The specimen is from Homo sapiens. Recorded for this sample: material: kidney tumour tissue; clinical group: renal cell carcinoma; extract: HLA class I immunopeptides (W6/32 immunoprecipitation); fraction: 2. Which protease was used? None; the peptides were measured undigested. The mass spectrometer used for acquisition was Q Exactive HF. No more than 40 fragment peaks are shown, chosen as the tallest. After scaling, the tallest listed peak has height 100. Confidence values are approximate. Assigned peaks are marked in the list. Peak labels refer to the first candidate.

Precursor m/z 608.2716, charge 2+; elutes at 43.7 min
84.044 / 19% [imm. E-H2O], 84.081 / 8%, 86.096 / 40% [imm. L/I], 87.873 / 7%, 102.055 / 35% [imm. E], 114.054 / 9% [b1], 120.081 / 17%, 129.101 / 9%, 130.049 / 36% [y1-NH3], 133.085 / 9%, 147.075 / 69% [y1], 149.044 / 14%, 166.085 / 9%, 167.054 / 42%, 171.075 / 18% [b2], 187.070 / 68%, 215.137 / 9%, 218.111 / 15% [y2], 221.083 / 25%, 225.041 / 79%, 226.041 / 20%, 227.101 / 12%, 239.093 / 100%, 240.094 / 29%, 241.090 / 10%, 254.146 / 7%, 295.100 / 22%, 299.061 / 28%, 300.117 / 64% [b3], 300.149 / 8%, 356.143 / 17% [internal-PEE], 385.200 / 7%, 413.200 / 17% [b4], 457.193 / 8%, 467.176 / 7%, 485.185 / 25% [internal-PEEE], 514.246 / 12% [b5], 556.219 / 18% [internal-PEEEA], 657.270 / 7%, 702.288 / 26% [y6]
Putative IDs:
1. (+42.01)-AGELTPEEEAQ: 99%
Chemical formula: C50H78N12O23; Matched intensity: 43%; Protein match: Calmodulin-like protein 5 (CALML5, Q9NZT1); Residues: 2-12; Organism: Homo sapiens; Observed mass: 1214.529 Da; Residues the ladder does not order: P6-E9